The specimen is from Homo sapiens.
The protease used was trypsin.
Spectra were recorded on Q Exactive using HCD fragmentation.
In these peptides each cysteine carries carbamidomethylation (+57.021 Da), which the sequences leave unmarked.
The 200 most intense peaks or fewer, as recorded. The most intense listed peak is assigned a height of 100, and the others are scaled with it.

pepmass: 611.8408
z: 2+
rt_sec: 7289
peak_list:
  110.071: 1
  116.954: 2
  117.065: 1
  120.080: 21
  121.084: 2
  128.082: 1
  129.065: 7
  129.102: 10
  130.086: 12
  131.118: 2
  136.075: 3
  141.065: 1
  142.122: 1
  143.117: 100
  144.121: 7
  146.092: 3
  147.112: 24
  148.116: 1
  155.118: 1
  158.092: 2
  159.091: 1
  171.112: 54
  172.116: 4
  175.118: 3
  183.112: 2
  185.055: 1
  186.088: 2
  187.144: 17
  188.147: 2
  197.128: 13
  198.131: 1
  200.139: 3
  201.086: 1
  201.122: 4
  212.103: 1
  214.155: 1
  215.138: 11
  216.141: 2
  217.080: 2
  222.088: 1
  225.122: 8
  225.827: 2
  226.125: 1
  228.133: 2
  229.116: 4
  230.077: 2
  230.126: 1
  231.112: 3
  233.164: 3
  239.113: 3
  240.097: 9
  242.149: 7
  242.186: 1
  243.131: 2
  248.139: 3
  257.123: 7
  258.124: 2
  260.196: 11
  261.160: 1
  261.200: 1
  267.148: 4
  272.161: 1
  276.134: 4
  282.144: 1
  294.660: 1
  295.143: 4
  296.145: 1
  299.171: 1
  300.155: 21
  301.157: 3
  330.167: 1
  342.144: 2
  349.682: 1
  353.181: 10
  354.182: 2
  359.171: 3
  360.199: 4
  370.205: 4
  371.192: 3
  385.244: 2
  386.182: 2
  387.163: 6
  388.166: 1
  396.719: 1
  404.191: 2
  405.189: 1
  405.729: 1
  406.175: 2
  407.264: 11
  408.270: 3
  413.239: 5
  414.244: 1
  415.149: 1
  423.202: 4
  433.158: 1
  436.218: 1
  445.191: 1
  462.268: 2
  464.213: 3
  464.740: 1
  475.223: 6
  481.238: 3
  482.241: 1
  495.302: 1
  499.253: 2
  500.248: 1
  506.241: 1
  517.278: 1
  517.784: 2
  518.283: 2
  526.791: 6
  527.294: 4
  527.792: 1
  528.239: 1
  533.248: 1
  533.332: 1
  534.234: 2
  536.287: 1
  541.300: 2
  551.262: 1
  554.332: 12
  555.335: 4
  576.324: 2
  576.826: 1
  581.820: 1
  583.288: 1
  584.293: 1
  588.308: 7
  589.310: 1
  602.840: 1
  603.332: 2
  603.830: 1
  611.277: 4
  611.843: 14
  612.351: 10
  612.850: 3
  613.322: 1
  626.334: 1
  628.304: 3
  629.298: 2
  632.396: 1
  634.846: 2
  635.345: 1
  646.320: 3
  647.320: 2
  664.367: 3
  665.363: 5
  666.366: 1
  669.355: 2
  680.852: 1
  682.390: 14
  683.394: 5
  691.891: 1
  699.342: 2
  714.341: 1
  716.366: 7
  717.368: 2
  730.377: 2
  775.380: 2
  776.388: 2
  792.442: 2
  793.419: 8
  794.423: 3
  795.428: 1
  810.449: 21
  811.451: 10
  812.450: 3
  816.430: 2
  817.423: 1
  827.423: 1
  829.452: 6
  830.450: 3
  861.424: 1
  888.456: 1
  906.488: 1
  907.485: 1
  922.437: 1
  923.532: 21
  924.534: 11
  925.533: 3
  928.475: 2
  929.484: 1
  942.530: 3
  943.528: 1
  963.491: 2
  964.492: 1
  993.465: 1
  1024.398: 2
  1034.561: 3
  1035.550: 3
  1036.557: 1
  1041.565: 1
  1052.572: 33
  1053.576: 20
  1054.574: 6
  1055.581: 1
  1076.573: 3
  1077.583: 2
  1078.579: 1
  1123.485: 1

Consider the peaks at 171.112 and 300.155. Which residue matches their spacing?
With a residue mass of 129.043, glutamate (E) matches the gap of 129.043.

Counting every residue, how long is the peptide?
A total of 10 residues.

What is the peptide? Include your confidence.
#1 AVELQQFFIK (prob. 99%)

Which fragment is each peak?
imm F at 120.080; imm F 13C at 121.084; y1-H2O at 129.102; y1-NH3 at 130.086; a2 at 143.117; a2 13C at 144.121; y1 at 147.112; y1 13C at 148.116; b2 at 171.112; b2 13C at 172.116; int(VE-CO) at 201.122; int(LQ-CO) at 214.155; int(VE) at 229.116; int(FI-CO) at 233.164; int(LQ) at 242.149; y2-H2O at 242.186; int(QF-CO) at 248.139; int(QQ) at 257.123; int(QQ) 13C at 258.124; y2 at 260.196; int(FI) at 261.160; y2 13C at 261.200; int(FF-CO) at 267.148; a3 at 272.161; int(QF) at 276.134; b3-H2O at 282.144; int(FF) at 295.143; int(FF) 13C at 296.145; b3 at 300.155; b3 13C at 301.157; int(ELQ-H2O) at 353.181; int(ELQ-H2O) 13C at 354.182; int(LQQ) at 370.205; int(ELQ) at 371.192; a4 at 385.244; int(QQF) at 404.191; y6²⁺ at 405.729; y3 at 407.264; y3 13C at 408.270; b4 at 413.239; b4 13C at 414.244; int(QFF) at 423.202; y7²⁺ at 462.268; int(ELQQ) at 499.253; int(LQQF) at 517.278; y8-H2O²⁺ at 517.784; y8-NH3²⁺ at 518.283; y8²⁺ at 526.791; y8²⁺ 13C at 527.294; y8²⁺ 13C2 at 527.792; int(QFFI) at 536.287; b5 at 541.300; int(QQFF) at 551.262; y4 at 554.332; y4 13C at 555.335; y9²⁺ at 576.324; y9²⁺ 13C at 576.826; precursor-H2O²⁺ at 602.840; precursor-NH3²⁺ at 603.332; precursor-NH3²⁺ 13C at 603.830; precursor²⁺ at 611.843; y5-NH3 at 665.363; y5-NH3 13C at 666.366; b6 at 669.355; y5 at 682.390; y5 13C at 683.394; y6-NH3 at 793.419; y6-NH3 13C at 794.423; y6-NH3 13C2 at 795.428; y6 at 810.449; y6 13C at 811.451; y6 13C2 at 812.450; y7 at 923.532; y7 13C at 924.534; y7 13C2 at 925.533; b8 at 963.491; b8 13C at 964.492; y8-H2O at 1034.561; y8-NH3 at 1035.550; y8-NH3 13C at 1036.557; y8 at 1052.572; y8 13C at 1053.576; y8 13C2 at 1054.574; y8 13C3 at 1055.581; b9 at 1076.573; b9 13C at 1077.583; b9 13C2 at 1078.579

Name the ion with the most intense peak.
m/z 143.117 corresponds to a2, i.e. the first 2 residues (AV), charge 1+, minus CO.

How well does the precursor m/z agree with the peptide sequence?
Referenced to the computed m/z of 611.8452, the error is -7.1 ppm.

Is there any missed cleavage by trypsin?
No missed cleavages.